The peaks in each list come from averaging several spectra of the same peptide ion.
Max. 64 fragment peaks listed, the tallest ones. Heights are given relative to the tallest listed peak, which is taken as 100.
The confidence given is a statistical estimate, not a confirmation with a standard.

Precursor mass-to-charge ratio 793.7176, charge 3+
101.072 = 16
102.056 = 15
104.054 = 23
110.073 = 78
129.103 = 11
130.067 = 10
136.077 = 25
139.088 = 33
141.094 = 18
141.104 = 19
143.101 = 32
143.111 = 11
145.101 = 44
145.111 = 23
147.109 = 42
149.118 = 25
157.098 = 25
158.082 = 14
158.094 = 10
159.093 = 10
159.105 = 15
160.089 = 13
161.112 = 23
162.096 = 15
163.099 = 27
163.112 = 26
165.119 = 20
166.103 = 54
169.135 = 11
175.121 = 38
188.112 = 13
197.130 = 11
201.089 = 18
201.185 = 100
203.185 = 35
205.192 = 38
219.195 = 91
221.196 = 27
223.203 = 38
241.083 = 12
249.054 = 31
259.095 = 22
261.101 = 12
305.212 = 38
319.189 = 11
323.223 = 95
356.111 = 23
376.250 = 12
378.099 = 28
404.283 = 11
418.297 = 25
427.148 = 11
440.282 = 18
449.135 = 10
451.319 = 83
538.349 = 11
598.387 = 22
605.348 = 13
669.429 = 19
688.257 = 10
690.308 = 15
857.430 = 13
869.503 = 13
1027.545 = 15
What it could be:
1. (itraq8)-Q(pyro)EDANFSN(deam)NAMAEAFK(itraq8)	very low, 35%
2. (itraq8)-Q(pyro)EDAN(deam)FSNNAMAEAFK(itraq8)	very low, 30%
3. (itraq8)-Q(pyro)EDANFSNN(deam)AMAEAFK(itraq8)	very low, 25%
Localization is not certain.
From protein: Small ribosomal subunit protein bS1 (rpsA, P0AG67); Protein positions: 537-552; Taxon: Escherichia coli
Marked peaks, taking the likeliest candidate:
| m/z | ion |
|---|---|
| 451.32 | y1 |
| 598.39 | y2 |
| 669.43 | y3 |
| 869.50 | y5 |
| 102.06 | Imm-E |
| 104.05 | Imm-M |
| 305.21 | whole tag |

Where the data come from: The sample was prepared from Escherichia coli. The spectra were recorded with HCD fragmentation.